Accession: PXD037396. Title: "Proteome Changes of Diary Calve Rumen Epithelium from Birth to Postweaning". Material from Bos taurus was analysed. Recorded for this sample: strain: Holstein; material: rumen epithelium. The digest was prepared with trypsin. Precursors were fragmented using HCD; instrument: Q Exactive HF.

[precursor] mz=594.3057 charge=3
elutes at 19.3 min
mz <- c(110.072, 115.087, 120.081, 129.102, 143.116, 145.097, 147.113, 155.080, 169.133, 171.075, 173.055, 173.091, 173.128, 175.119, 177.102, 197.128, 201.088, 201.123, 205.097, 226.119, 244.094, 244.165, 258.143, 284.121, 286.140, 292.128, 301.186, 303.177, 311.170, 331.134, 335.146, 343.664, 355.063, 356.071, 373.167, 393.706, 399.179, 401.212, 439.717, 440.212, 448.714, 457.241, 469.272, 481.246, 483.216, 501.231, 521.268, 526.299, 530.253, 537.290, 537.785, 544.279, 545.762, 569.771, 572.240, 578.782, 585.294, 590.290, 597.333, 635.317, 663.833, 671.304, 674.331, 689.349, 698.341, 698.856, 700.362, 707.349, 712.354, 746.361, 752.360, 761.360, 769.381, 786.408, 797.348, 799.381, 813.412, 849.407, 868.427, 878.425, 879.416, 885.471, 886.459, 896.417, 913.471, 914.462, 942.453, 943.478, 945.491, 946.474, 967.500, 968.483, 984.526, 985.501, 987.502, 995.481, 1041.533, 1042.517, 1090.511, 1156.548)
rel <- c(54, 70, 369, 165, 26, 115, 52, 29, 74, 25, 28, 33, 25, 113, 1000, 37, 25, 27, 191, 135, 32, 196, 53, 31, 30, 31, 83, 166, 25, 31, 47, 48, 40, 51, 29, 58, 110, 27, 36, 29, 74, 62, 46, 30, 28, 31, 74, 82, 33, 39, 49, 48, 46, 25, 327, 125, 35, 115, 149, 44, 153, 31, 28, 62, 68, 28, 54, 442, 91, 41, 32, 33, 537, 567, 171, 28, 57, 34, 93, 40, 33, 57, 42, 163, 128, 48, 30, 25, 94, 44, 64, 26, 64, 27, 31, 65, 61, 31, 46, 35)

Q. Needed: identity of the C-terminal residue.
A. R, arginine.

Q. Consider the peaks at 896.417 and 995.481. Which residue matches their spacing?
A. The gap amounts to 99.064; the matching residue is valine (V) at residue mass 99.068.

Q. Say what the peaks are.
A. 175.119 [y1 +R]; 303.177 [y2 +Q]; 590.290 [y5 +ATD]; 689.349 [y6 +V]; 786.408 [y7 +P]; 393.706 [y7++]; 885.471 [y8 +V]; 572.240 [b5]; 335.146 [b6++ +P]; 797.348 [b7 +Q]; 399.179 [b7++]; 896.417 [b8 +V]; 448.714 [b8++]; 995.481 [b9 +V]; 769.381 [y7-NH3]; 878.425 [b8-H2O]; 868.427 [a8]

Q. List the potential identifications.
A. DRDGQPQVVPVATDQR
Probability correct: 0.99
Likely also present: EATVSGLEPER/2 at m/z 594.30, with 201.088 [b2]; 401.212 [y3]; 530.253 [y4]; 700.362 [y6]; 886.459 [y8]; 987.502 [y9]